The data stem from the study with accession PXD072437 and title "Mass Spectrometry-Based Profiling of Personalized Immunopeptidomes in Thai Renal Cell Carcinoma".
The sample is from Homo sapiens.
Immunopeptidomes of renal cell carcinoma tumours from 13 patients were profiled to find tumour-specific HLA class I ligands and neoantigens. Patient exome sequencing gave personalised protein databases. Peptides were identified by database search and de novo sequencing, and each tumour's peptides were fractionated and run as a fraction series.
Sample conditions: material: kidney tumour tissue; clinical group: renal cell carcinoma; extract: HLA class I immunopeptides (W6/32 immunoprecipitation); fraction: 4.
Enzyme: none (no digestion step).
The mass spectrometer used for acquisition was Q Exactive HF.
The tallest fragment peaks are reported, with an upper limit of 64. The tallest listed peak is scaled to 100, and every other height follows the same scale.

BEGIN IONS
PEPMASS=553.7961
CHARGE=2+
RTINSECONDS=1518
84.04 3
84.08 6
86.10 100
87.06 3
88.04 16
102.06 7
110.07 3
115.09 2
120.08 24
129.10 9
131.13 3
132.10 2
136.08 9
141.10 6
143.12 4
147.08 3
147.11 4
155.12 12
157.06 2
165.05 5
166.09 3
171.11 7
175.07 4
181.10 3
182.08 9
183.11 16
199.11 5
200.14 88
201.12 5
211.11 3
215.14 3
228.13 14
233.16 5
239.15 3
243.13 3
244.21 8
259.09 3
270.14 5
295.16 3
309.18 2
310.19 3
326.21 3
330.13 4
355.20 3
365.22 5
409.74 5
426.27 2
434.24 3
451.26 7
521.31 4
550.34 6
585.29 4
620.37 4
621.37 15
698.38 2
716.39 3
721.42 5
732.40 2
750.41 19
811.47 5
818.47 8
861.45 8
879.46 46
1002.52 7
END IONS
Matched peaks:
84.04  E-H2O immonium
86.10  L/I immonium
87.06  a1
102.06  E immonium
136.08  Y immonium
143.12  internal AV-CO
171.11  internal AV
182.08  y1
200.14  a2
211.11  b2-NH3
215.14  internal IE-CO
228.13  b2
243.13  internal IE
259.09  internal EE
295.16  y2
330.13  internal EEA
434.24  y3-NH3
451.26  y3
550.34  y4
621.37  y5
732.40  y6-H2O
750.41  y6
861.45  y7-H2O
879.46  y7
Top hit: NIEEAVRLY (99%)
Mods: none | Matched intensity: 63% | Bond coverage: 7 of 8 | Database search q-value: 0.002 | Protein's organism: Homo sapiens | Observed mass: 1105.578 Da | Order not fixed by the main ion series: N1-I2